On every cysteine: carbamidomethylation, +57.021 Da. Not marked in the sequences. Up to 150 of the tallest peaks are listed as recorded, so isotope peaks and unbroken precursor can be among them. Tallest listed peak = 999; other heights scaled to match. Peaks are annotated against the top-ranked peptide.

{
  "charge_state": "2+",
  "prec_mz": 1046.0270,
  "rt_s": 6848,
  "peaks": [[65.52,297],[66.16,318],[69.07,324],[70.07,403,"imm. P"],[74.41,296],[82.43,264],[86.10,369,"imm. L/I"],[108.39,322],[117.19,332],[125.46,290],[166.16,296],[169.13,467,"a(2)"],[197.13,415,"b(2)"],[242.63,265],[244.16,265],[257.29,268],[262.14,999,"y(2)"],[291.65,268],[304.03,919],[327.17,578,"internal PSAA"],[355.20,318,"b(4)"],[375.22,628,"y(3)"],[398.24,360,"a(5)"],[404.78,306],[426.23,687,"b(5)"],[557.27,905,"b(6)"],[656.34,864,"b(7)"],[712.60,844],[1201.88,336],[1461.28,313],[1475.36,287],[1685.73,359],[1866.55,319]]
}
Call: VPSAAMVNILGASSTMDAIDK
Chance of being right: 90%
Formula: C88H151N23O31S2
Calculated monoisotopic mass: 2090.0388 Da
Intensity explained: 48%
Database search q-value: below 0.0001
Organism: Cryptococcus neoformans

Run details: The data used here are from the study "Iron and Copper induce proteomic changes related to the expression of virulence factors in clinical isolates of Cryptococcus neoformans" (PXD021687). The sample originates from Cryptococcus neoformans VNI. The study asks how combined iron and copper exposure changes the cytoplasmic proteome of two clinical isolates of Cryptococcus neoformans var. grubii VNI with high and low pathogenicity. Each isolate was grown in minimal medium with or without 50 µM iron plus 500 µM copper, in four biological replicates, and the conditions were compared by label-free quantitative proteomics. Recorded for this sample: strain: clinical isolate 2807 (VNI); material: cytoplasmic protein extract of yeast cells; medium: minimal medium. The protease used was trypsin. Instrument of acquisition: Q Exactive HF.